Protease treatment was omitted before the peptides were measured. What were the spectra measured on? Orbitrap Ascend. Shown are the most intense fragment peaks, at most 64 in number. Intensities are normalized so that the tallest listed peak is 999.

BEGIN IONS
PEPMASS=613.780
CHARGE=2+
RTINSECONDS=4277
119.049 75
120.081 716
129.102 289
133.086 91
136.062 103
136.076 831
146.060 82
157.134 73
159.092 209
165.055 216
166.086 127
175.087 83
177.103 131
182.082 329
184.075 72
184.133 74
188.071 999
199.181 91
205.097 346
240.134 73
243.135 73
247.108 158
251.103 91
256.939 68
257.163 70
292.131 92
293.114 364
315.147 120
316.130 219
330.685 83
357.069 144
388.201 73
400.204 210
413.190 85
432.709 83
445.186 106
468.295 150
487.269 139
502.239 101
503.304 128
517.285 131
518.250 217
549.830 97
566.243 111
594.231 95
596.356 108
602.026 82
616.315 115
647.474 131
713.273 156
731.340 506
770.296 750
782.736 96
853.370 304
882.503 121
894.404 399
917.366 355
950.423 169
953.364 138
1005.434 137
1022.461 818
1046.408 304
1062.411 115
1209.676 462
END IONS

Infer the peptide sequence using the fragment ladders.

Given a precursor m/z of 613.780 and a charge of 2+, the neutral mass equals 1225.545 Da.

b series, reading in from the N-terminus, initial value a proton (1.007):
b2 257.163: +256.156 = a gap that could be K + Q
b3 388.201: +131.038 = M
b4 487.269: +99.068 = V
b5 616.315: +129.046 = E
b6 731.340: +115.025 = D
b7 894.404: +163.064 = Y
b8 1022.461: +128.057 = Q
Remaining mass between the last b ion and MH+ - H2O: 186.08 = W

Sequence with mass gaps: <gap 256.156>MVEDYQW.

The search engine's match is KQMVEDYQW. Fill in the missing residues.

Gap 256.156 -> KQ (256.154)
Its calculated mass is 1225.544 Da, and the precursor gives 1225.545.

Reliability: 0.99
Matched peaks: [(136.076, "imm(Y)"), (159.092, "imm(W)"), (205.097, "y1"), (240.134, "b2-NH3"), (257.163, "b2"), (315.147, "y2-H2O"), (316.130, "y2-NH3"), (388.201, "b3"), (487.269, "b4"), (616.315, "b5"), (731.340, "b6"), (894.404, "b7"), (953.364, "y7-NH3"), (1005.434, "b8-NH3"), (1022.461, "b8")]